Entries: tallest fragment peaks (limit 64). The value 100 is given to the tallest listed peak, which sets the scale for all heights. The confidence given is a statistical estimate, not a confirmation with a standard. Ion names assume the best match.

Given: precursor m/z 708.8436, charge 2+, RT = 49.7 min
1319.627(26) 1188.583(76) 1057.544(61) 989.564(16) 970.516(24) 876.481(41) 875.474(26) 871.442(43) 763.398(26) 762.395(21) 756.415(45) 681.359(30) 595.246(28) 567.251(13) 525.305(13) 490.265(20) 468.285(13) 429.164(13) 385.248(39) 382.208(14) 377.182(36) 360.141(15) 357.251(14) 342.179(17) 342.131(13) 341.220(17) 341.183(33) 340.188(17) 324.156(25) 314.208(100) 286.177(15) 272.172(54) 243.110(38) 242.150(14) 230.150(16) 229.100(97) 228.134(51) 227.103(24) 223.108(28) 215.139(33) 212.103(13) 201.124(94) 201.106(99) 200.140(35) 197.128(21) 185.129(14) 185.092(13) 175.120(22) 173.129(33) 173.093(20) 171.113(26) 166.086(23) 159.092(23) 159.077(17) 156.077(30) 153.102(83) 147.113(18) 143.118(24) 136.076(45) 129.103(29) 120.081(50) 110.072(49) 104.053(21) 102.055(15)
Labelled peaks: 175.120 y1 +R, 272.172 y2 +P, 756.415 y6, 871.442 y7 +D, 970.516 y8 +V, 1057.544 y9 +S, 1188.583 y10 +M, 1319.627 y11 +M, 229.100 b2 +PM, 360.141 b3 +M, 342.131 b3-18, 429.164 b4-18, 201.106 a2, 104.053 Imm-M, 159.092 Imm-W
Shortlist:
1) PMMSVDNAWIPR, probability 0.50
2) PMMSVDNAWLPR, probability 0.50
The I/L forms fit the peaks equally well.

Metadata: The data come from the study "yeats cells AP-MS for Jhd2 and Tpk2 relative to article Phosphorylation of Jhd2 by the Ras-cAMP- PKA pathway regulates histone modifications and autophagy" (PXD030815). Source species: Saccharomyces cerevisiae. Conditions of this sample: material: affinity-purified protein complexes from cell lysate; medium: YPD rich medium; time: grown to OD600 1.0; extract: anti-FLAG or IgG bead affinity purification, on-bead trypsin digest. Protease for the digest: trypsin. Instrument: Q Exactive HF (fragmentation by HCD).